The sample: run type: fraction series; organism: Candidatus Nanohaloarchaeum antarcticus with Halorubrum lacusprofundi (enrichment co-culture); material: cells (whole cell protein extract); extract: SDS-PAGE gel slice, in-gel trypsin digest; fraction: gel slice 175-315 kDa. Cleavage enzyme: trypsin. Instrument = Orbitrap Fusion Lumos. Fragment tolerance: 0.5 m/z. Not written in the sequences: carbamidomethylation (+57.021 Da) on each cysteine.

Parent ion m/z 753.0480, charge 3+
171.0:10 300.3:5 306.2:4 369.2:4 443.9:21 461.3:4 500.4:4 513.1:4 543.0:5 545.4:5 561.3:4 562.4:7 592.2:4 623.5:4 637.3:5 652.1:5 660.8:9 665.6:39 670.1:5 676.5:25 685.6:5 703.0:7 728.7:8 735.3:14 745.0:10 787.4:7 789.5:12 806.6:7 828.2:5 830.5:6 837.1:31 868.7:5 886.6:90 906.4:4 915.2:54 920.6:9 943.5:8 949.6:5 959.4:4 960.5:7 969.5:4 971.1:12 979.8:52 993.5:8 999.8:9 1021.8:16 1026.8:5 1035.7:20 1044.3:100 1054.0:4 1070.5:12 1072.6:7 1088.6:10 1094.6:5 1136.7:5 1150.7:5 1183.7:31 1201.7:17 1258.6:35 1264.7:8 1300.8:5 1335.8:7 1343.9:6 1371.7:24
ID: AVEEGVTDRDGELPINTSGGLK [very strong, 99%]
Modifications: none | Formula: C94H157N27O37 | Calculated mass: 2256.1234 Da | Backbone bonds with an ion: 13 of 21
Peak identities: {"461.3": "y5", "562.4": "y6", "676.5": "y7", "789.5": "y8", "886.6": "y9", "443.9": "y9^2", "500.4": "y10^2", "1300.8": "y13", "837.1": "y16^2", "915.2": "y18^2", "979.8": "y19^2", "1044.3": "y20^2", "171.0": "b2", "1072.6": "b10", "1258.6": "b12", "1371.7": "b13", "735.3": "b14^2", "971.1": "b19^2", "545.4": "y6-NH3", "999.8": "y10 or b20^2"}